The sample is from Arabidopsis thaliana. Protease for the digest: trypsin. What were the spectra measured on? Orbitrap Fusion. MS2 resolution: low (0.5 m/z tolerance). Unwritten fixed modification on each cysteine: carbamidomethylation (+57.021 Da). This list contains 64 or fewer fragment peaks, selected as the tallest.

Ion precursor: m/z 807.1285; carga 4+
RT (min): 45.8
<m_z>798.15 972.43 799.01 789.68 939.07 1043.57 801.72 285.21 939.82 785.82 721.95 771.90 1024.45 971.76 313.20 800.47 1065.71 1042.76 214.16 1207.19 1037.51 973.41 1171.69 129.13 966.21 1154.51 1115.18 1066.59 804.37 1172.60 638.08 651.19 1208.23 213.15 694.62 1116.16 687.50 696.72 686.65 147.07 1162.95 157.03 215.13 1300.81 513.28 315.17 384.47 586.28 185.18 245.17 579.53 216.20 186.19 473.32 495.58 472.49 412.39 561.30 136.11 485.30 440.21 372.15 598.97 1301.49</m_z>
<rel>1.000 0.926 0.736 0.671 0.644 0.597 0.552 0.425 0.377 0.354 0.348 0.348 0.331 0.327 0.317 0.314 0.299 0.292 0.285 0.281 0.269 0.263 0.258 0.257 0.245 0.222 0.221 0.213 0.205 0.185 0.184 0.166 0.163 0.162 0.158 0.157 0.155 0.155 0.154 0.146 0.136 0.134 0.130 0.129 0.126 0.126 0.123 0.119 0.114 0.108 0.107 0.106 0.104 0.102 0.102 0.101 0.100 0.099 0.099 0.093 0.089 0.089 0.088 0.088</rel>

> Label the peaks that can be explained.
y1 +K (147.07); y7 (804.37); y13++ (771.90); y18++ (1065.71); y19++ +V (1115.18); y20++ +L (1171.69); y21++ +A (1207.19); y24+++ +TNW (939.07); y25+++ +V (971.76); b2 +VG (157.03); b3 +G (214.16); b4 +V (313.20); b5 +V (412.39); b6 +T (513.28); b21++ (1154.51); a6 (485.30); a2 or y1-H2O (129.13)

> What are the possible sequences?
VGGVVTNWALVAQNHHTQSCM[Oxidation]DPNVM[Oxidation]EAK
ID confidence: firm, 99%

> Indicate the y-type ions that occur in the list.
y1, y7, y13, y18, y19, y20, y21, y24 and y25.

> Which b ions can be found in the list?
b2, b3, b4, b5, b6 and b21.